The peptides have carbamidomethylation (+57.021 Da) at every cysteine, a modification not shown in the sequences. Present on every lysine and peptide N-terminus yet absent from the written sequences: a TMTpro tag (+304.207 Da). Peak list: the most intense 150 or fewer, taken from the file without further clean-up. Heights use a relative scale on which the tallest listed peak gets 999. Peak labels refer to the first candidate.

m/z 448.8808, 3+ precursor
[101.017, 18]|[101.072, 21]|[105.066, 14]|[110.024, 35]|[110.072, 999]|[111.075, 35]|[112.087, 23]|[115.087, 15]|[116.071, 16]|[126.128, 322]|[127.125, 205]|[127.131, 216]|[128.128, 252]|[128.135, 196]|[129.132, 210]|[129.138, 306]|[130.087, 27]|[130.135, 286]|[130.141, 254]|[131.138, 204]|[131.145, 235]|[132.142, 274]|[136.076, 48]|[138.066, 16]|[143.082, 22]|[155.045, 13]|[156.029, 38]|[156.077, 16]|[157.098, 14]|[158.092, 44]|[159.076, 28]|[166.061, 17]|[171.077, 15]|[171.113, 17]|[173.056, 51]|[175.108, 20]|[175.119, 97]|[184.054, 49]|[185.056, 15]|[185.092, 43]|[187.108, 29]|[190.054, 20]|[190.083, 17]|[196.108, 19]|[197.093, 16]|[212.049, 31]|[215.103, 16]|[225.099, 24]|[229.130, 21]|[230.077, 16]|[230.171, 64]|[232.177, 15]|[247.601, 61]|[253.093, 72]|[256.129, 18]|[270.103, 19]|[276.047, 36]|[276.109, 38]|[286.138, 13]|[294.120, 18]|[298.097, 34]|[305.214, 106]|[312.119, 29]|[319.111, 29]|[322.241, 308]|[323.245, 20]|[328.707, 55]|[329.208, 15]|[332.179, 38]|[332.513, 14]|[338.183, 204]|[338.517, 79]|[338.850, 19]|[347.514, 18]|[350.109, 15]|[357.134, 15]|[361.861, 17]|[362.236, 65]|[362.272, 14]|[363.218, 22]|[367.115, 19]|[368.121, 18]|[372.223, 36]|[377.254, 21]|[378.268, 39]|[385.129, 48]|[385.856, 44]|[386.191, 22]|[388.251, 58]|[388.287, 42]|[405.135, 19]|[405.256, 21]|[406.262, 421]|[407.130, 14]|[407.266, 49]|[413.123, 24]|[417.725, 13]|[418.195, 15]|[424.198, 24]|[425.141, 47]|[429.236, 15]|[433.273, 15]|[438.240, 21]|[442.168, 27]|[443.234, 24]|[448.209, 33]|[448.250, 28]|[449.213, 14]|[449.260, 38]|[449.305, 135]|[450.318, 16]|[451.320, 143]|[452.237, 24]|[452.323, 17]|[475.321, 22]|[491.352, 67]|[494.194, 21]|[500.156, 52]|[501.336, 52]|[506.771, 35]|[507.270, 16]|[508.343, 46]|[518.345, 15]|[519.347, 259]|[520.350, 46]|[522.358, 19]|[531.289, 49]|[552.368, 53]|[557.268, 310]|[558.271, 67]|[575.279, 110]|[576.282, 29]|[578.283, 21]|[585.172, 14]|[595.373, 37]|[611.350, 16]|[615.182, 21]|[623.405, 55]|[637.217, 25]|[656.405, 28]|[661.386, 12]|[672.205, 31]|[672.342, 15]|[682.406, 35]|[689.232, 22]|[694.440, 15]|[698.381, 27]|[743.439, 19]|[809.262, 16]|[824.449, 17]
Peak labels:
110.072  H immonium
111.075  H immonium 13C
126.128  reporter
127.125  reporter
127.131  reporter
128.128  reporter
128.135  reporter
129.132  reporter
129.138  reporter
130.135  reporter
130.141  reporter
131.138  reporter
131.145  reporter
132.142  reporter
173.056  y2-NH3
190.083  y2
225.099  internal HS
230.077  internal DN
253.093  internal HD
270.103  internal CH-CO
298.097  internal CH
305.214  intact tag
328.707  b3(2+)
329.208  b3(2+) 13C
338.183  internal IHS
363.218  b4-H2O(2+)
372.223  b4(2+)
378.268  a1
385.129  internal HSC
405.135  y7-NH3(2+)
406.262  b1
407.266  b1 13C
413.123  internal CHD
425.141  y4-NH3
442.168  y4
443.234  b5-H2O(2+)
452.237  b5(2+)
491.352  a2
500.156  internal SCHD
501.336  b2-H2O
519.347  b2
520.350  b2 13C
578.283  b7(2+)
585.172  y5-NH3
656.405  b3
672.205  y6-NH3
689.232  y6
743.439  b4
809.262  y7-NH3
Candidate: TIHSCHDNG
Confidence: strong, 95%
Mods: only the fixed ones; Chemical formula: C48[13C]7H86N16[15N]2O19S; Backbone bonds with an ion: 6 of 8; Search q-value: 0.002; Cleavage: one end was not made by the enzyme; Order not shown by the fragments: H6-D7, N8-G9

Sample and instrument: The sample was obtained from Arabidopsis thaliana. Experimental condition: material: seedlings; medium: MS solid medium. Digested with trypsin. Fragmentation by HCD; spectra measured on Q Exactive HF.